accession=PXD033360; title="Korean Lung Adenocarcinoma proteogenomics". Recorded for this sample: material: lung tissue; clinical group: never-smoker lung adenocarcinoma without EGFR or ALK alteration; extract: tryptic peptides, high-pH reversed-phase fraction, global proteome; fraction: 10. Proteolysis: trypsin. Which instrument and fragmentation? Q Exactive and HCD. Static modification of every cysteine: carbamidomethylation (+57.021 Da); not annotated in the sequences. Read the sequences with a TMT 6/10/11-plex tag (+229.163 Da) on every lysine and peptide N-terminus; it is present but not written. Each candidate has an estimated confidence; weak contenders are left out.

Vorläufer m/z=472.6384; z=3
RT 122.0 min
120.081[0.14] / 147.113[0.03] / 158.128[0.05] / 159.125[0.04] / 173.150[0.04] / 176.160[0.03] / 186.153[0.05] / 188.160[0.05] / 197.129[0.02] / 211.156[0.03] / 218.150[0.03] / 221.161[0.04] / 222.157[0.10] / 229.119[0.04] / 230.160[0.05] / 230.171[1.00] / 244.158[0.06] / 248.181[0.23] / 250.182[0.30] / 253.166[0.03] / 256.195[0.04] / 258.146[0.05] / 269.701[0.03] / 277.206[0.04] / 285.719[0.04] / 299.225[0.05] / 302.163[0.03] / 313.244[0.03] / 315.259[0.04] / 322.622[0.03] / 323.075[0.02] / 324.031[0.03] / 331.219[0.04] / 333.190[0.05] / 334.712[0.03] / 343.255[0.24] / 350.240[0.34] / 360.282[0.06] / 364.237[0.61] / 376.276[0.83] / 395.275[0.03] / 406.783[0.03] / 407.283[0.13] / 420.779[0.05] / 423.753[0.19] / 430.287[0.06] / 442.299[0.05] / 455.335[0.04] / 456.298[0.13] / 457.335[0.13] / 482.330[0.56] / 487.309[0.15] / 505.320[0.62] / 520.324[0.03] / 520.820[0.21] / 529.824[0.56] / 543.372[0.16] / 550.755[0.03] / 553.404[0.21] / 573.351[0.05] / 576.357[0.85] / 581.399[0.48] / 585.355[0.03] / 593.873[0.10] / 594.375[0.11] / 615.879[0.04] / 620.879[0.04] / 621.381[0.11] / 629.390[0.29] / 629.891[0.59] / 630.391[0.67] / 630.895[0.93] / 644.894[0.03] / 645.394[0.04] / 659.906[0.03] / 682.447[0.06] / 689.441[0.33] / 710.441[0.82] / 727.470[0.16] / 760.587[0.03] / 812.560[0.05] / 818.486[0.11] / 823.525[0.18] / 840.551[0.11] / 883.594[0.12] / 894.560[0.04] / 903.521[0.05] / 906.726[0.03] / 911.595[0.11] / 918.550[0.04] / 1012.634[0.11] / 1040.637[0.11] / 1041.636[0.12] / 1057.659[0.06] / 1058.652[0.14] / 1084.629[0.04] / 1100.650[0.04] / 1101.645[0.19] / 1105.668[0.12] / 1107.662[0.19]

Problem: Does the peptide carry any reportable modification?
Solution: No.

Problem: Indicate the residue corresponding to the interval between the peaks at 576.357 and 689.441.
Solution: Delta = 113.084; match: leucine or isoleucine (L/I) (residue mass 113.084).

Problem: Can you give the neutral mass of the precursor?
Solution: With 1.00728 as the proton mass, (m/z − 1.00728) × 3 = 1414.893 Da.

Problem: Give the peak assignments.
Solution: 229.119 is VE internal | 230.171 is intact tag | 244.158 is y2-18(2+) | 250.182 is b2(2+) | 253.166 is y2(2+) | 315.259 is a1 | 343.255 is b1 | 364.237 is b4(2+) | 376.276 is y1 | 420.779 is b5(2+) | 456.298 is b6(2+) | 482.330 is b2-17 | 487.309 is y2-18 | 505.320 is y2 | 520.820 is b7(2+) | 576.357 is y3 | 581.399 is b3-17 | 689.441 is y4 | 710.441 is b4-17 | 727.470 is b4 | 812.560 is a5 | 818.486 is y5 | 823.525 is b5-17 | 840.551 is b5 | 883.594 is a6 | 894.560 is b6-17 | 911.595 is b6 | 1012.634 is a7 | 1040.637 is b7 | 1041.636 is b7+i

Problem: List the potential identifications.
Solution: LRVELAEK
Chance of being right: 99%

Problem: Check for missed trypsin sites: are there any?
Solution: 1 left uncut: after R2.

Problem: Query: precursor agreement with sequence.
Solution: The error is +1.4 ppm relative to the theoretical m/z of 472.6377.